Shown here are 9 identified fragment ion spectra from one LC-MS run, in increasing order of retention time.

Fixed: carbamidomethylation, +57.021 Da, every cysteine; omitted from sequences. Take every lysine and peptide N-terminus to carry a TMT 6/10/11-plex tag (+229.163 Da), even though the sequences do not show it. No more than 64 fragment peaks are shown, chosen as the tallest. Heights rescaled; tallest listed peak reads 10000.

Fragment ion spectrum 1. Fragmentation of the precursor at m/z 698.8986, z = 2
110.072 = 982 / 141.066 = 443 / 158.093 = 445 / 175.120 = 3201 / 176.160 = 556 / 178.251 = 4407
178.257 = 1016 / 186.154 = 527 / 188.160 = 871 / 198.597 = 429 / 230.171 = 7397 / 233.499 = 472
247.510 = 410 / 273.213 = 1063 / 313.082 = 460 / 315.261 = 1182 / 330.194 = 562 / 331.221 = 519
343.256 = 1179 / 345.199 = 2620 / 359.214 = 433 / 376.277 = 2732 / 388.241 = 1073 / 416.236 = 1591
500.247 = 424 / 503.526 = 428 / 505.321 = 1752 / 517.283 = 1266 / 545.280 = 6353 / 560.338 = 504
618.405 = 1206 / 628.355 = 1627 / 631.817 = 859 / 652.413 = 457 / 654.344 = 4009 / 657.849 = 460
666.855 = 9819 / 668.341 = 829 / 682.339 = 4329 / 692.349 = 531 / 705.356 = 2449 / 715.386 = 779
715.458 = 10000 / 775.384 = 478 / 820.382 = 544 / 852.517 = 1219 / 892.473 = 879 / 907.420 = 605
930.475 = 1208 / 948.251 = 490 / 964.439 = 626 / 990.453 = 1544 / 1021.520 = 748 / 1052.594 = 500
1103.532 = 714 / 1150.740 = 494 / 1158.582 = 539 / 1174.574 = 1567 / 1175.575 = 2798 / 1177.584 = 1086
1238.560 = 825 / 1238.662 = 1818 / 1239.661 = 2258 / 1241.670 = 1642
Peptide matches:
- DAEHPIEK	very strong
Protein: Ketol-acid reductoisomerase (NADP(+)) (ilvC, B8FU98)
Fragment annotation:
mz,ion
110.072,imm H
230.171,tag ion
345.199,b1
376.277,y1
388.241,a2
416.236,b2
505.321,y2
517.283,a3
545.280,b3
618.405,y3
654.344,a4
682.339,b4
715.458,y4
852.517,y5
892.473,b6
1021.520,b7
1052.594,y7

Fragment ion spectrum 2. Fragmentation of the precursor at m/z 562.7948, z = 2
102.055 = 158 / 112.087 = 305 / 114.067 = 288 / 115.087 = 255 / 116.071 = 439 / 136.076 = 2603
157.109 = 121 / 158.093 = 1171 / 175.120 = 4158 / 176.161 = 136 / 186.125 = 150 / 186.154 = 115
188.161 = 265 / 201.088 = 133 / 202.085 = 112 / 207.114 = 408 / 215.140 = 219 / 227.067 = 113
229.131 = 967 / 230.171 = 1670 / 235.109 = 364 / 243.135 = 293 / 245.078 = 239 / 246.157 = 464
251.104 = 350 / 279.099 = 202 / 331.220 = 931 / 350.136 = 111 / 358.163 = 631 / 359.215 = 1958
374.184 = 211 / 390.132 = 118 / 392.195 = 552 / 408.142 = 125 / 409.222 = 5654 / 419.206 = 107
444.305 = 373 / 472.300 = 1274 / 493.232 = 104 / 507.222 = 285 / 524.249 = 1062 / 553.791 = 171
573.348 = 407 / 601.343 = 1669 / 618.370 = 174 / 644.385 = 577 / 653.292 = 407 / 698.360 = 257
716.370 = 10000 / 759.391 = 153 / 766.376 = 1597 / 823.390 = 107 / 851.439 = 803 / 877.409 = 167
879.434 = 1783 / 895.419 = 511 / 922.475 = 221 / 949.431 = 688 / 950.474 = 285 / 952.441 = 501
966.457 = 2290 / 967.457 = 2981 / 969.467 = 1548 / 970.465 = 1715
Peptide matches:
- ELEDYAR	very strong
Protein: Farnesyl diphosphate synthase (Dhaf_3491, B8FQ48)
Fragment annotation:
mz,ion
102.055,imm E
112.087,imm R-NH3
136.076,imm Y
157.109,y1-H2O
158.093,y1-NH3
175.120,y1
207.114,int YA-CO
215.140,int LE-CO
227.067,int ED-H2O
229.131,y2-NH3
230.171,tag ion
235.109,int YA
243.135,int LE
245.078,int ED
246.157,y2
251.104,int DY-CO
279.099,int DY
331.220,a1
350.136,int DYA
358.163,int LED
359.215,b1
390.132,int EDY-H2O
392.195,y3-NH3
408.142,int EDY
409.222,y3
444.305,a2
472.300,b2
507.222,y4-NH3
524.249,y4
553.791,p-H2O++
573.348,a3
601.343,b3
653.292,y5
698.360,b4-H2O
716.370,b4
766.376,y6
851.439,a5
879.434,b5
922.475,a6
950.474,b6

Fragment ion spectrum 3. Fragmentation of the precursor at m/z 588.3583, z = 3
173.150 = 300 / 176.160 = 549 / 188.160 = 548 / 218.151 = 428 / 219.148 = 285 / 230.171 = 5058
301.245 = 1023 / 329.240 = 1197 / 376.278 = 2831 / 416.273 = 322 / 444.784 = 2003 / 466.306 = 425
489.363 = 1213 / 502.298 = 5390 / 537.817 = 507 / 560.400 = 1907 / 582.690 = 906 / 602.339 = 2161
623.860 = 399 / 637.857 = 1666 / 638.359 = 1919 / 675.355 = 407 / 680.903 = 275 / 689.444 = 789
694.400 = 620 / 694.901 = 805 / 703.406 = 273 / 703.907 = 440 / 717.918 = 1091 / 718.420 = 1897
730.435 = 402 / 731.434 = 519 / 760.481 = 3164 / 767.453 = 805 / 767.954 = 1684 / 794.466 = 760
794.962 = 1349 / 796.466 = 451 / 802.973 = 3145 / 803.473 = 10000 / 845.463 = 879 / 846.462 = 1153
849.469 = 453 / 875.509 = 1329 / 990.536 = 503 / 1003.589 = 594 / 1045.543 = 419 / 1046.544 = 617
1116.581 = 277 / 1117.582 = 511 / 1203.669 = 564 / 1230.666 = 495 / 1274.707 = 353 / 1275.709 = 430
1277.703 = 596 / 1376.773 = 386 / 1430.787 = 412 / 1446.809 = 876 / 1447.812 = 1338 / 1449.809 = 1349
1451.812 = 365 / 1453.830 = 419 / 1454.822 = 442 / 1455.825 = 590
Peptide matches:
- VSKDDAEAIK	very strong
Protein: Large ribosomal subunit protein bL12 (rplL, B8G1V3)
Fragment annotation:
mz,ion
230.171,tag ion
301.245,a1
329.240,b1
376.278,y1
416.273,b2
444.784,b4++
489.363,y2
502.298,b5++
537.817,b6++
560.400,y3
602.339,b7++
637.857,b8++
638.359,b8++ isotope
675.355,int SKDD
689.444,y4
694.400,b9++
694.901,b9++ isotope
717.918,y9++
718.420,y9++ isotope
760.481,y5
875.509,y6
990.536,y7
1003.589,b5
1203.669,b7
1274.707,b8
1275.709,b8 isotope

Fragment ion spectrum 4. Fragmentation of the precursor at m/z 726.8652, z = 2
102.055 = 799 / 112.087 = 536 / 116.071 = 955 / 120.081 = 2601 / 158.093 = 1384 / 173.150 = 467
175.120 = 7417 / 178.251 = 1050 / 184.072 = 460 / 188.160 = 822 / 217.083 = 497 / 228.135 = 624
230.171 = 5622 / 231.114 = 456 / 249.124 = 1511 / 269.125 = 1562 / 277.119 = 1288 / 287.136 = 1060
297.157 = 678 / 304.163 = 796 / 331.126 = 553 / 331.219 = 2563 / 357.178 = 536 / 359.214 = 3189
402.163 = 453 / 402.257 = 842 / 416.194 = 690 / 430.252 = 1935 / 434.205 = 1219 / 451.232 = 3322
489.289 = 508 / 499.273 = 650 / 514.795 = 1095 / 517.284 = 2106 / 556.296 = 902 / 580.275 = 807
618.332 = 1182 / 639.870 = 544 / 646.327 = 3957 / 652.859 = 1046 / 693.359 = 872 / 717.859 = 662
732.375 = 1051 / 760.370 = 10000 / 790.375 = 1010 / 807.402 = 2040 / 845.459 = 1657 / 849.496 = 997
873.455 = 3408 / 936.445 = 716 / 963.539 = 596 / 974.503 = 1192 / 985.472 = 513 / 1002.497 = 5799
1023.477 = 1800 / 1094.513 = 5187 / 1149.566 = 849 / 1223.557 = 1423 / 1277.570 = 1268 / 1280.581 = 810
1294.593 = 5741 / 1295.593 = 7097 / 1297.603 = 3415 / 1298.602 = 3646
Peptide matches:
- EASENLEFER	very strong
Protein: UvrABC system protein C (uvrC, Q24WC0)
Fragment annotation:
mz,ion
102.055,imm E
112.087,imm R-NH3
120.081,imm F
158.093,y1-NH3
175.120,y1
217.083,int SE
228.135,int NL
230.171,tag ion
249.124,int EF-CO
277.119,int EF
287.136,y2-NH3
304.163,y2
331.126,int SEN
331.219,a1
357.178,int ENL
359.214,b1
402.163,int ASEN
402.257,a2
430.252,b2
434.205,y3-NH3
451.232,y3
489.289,a3
499.273,b3-H2O
517.284,b3
580.275,y4
618.332,a4
646.327,b4
693.359,y5
717.859,p-H2O++
732.375,a5
760.370,b5
790.375,y6-NH3
807.402,y6
845.459,a6
873.455,b6
936.445,y7
974.503,a7
985.472,b7-NH3
1002.497,b7
1023.477,y8
1094.513,y9
1149.566,b8

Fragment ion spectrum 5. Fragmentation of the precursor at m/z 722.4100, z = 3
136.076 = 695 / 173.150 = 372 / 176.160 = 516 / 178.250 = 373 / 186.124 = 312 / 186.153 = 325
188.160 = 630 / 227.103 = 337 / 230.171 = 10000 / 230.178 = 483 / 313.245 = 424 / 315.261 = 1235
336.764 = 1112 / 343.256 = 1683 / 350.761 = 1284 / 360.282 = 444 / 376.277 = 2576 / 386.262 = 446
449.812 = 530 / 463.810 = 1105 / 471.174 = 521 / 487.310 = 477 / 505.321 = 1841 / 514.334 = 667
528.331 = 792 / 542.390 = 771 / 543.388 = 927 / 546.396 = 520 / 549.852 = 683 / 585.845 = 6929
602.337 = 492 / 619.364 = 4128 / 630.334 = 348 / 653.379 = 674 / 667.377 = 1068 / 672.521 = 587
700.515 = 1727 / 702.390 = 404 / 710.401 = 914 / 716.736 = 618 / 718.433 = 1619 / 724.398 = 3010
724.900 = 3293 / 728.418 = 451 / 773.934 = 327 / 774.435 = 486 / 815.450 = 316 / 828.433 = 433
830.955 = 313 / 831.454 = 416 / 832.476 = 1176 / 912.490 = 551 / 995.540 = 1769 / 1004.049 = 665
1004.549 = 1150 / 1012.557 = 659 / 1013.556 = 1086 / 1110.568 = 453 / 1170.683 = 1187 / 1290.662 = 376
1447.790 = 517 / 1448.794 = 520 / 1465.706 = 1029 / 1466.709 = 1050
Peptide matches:
- LKPEEDYNVNEK	very strong
Protein: Protein translocase subunit SecA (secA, Q24MT3)
Fragment annotation:
mz,ion
136.076,imm Y
227.103,int PE
230.171,tag ion
315.261,a1
343.256,b1
350.761,b2++
376.277,y1
463.810,b4++
471.174,int PEED
487.310,y2-H2O
505.321,y2
528.331,b5++
585.845,b6++
602.337,y3-NH3
619.364,y3
667.377,b7++
672.521,a2
700.515,b2
716.736,p-NH3+++
718.433,y4
724.398,b8++
724.900,b8++ isotope
773.934,b9++
774.435,b9++ isotope
815.450,y5-NH3
830.955,b10++
831.454,b10++ isotope
832.476,y5
995.540,y6
1110.568,y7
1170.683,b6
1447.790,b8
1448.794,b8 isotope
1465.706,y10
1466.709,y10 isotope

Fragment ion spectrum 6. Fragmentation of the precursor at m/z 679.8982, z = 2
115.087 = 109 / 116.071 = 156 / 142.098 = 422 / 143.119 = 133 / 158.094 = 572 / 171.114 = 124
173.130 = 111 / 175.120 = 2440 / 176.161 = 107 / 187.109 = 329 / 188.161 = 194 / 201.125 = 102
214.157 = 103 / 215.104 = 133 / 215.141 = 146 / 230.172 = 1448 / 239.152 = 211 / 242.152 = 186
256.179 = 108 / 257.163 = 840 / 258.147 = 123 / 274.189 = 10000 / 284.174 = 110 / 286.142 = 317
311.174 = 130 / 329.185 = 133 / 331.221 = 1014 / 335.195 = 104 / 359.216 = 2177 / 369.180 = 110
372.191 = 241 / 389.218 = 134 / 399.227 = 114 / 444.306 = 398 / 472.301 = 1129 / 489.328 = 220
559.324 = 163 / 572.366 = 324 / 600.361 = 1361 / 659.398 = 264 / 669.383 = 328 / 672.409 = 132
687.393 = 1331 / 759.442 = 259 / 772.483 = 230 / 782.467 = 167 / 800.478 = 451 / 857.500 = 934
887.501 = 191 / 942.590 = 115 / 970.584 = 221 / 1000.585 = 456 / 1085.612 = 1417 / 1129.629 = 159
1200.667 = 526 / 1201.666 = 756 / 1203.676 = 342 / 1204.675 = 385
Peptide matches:
- ELQSLGLDVR	very strong
Protein: DNA-directed RNA polymerase subunit beta (rpoB, B8G1V8)
Fragment annotation:
mz,ion
143.119,int LG-CO
158.094,y1-NH3
171.114,int LG
173.130,int SL-CO
175.120,y1
187.109,int DV-CO
201.125,int SL
214.157,int LQ-CO
215.104,int DV
230.172,tag ion
242.152,int LQ
256.179,y2-H2O
257.163,y2-NH3
258.147,int SLG
274.189,y2
286.142,int GLD
311.174,int LQS-H2O
329.185,int LQS
331.221,a1
359.216,b1
372.191,y3-NH3
389.218,y3
399.227,int LGLD
444.306,a2
472.301,b2
559.324,y5
572.366,a3
600.361,b3
659.398,a4
669.383,b4-H2O
672.409,y6
687.393,b4
759.442,y7
772.483,a5
782.467,b5-H2O
800.478,b5
857.500,b6
887.501,y8
942.590,a7
970.584,b7
1000.585,y9
1085.612,b8

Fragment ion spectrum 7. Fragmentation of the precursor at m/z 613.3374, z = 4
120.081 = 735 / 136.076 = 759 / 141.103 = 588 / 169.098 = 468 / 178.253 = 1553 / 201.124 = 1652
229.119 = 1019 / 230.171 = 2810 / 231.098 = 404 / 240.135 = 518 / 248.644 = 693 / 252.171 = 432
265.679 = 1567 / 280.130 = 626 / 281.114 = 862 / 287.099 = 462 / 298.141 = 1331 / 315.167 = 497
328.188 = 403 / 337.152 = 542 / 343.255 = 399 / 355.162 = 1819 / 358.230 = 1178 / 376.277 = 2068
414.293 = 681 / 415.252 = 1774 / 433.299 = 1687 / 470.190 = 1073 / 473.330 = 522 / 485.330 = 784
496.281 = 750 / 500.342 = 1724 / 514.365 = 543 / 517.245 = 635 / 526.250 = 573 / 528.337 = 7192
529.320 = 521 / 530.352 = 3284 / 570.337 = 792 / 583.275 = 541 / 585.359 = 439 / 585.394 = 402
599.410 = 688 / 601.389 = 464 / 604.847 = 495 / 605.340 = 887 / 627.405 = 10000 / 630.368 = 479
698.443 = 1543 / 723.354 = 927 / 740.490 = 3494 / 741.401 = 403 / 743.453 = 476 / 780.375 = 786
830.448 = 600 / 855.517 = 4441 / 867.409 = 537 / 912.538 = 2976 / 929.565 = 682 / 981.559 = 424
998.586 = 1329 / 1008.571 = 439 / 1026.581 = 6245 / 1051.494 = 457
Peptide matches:
- YGSADGSTTVTEVLAAPAPGK	strong
Protein: Swt1-like HEPN domain-containing protein (Dhaf_0639, B8FV58)
Fragment annotation:
mz,ion
136.076,imm Y
230.171,tag ion
265.679,y3++
376.277,y1
433.299,y2
530.352,y3
601.389,y4
698.443,y5
723.354,b5
780.375,b6
867.409,b7
1051.494,b9-H2O

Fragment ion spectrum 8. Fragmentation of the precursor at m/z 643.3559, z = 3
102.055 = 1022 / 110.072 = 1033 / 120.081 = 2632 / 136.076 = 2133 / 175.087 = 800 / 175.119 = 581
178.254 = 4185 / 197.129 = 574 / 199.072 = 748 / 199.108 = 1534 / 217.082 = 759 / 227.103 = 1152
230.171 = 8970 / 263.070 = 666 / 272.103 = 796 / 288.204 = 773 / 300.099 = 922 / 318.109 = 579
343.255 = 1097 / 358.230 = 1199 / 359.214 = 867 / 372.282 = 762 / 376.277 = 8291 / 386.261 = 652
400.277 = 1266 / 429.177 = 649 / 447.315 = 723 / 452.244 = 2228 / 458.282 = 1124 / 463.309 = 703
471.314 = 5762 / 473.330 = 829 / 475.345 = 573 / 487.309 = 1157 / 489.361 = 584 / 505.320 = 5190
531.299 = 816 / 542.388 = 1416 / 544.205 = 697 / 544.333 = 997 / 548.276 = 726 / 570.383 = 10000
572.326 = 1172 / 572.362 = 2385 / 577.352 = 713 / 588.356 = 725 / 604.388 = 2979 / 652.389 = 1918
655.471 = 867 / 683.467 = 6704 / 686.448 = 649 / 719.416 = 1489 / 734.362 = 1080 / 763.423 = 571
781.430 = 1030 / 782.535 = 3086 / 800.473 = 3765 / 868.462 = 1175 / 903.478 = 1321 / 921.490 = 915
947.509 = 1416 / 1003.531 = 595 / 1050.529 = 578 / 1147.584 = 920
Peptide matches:
- QLTLDM[+15.9949]ISEFEK	very strong
Protein: Extracellular solute-binding protein family 1 (Dhaf_2627, B8FVE4)
Fragment annotation:
mz,ion
102.055,imm E
120.081,imm F
230.171,tag ion
358.230,b1
376.277,y1
471.314,b2
487.309,y2-H2O
505.320,y2
572.362,b3
652.389,y3
763.423,y4-H2O
781.430,y4
800.473,b5
868.462,y5
947.509,b6

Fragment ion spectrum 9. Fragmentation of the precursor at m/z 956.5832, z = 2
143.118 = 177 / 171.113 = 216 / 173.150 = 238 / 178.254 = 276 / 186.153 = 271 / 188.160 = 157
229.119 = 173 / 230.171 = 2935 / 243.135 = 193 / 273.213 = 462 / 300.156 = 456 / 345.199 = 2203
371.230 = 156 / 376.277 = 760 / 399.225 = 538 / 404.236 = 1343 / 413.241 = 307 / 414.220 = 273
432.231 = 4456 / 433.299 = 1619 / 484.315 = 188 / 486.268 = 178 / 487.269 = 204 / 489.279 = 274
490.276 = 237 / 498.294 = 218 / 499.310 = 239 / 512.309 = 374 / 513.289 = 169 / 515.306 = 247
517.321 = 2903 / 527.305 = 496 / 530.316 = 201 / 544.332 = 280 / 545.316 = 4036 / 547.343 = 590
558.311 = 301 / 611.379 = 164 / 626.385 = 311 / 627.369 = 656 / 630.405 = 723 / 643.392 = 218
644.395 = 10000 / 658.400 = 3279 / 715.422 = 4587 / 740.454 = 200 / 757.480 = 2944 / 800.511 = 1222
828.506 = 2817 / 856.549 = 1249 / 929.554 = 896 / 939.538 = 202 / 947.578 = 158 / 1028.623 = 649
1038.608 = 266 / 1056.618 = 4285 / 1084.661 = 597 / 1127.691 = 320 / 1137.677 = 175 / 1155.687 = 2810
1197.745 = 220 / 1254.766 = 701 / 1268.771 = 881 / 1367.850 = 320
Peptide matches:
- DSILGLEVVLPNGK	very strong
Protein: D-lactate dehydrogenase (Cytochrome) (Dhaf_4382, B8FVI5)
Fragment annotation:
mz,ion
143.118,int LG-CO
171.113,int LG
229.119,int EV
230.171,tag ion
243.135,int LE
300.156,int GLE
345.199,b1
371.230,int SILG
376.277,y1
399.225,int GLEV
404.236,a2
413.241,int LGLE
414.220,b2-H2O
432.231,b2
433.299,y2
517.321,a3
527.305,b3-H2O
530.316,y3-NH3
545.316,b3
547.343,y3
626.385,y4-H2O
627.369,y4-NH3
630.405,a4
644.395,y4
658.400,b4
715.422,b5
740.454,y5-NH3
757.480,y5
800.511,a6
828.506,b6
856.549,y6
939.538,b7-H2O
947.578,p-H2O++
1028.623,a8
1038.608,b8-H2O
1056.618,b8
1084.661,y8
1127.691,a9
1137.677,b9-H2O
1155.687,b9
1197.745,y9
1254.766,y10
1268.771,b10
1367.850,y11

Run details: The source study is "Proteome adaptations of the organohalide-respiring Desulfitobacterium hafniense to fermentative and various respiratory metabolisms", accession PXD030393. The biological source of the sample is Desulfitobacterium hafniense DCB-2. Desulfitobacterium hafniense strain DCB-2 was grown in six conditions (pyruvate fermentation and five respiratory combinations of electron donors: pyruvate, lactate, H2; and acceptors: fumarate, the organohalide 3-chloro-4-hydroxyphenylacetate) to identify proteins linked to each energy metabolism. Triplicate cultures (18 samples) were split over two TMT10plex sets with a pooled bridge channel, each set fractionated into 12 OFF-Gel fractions. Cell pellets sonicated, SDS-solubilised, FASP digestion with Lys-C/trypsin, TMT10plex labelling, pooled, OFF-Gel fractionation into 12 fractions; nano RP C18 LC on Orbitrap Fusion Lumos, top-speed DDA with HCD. Sample details: strain: DCB-2; material: cells; extract: OFF-Gel peptide fraction; fraction: 01. Protease: trypsin. Note that the data were acquired on Orbitrap Fusion Lumos with HCD fragmentation.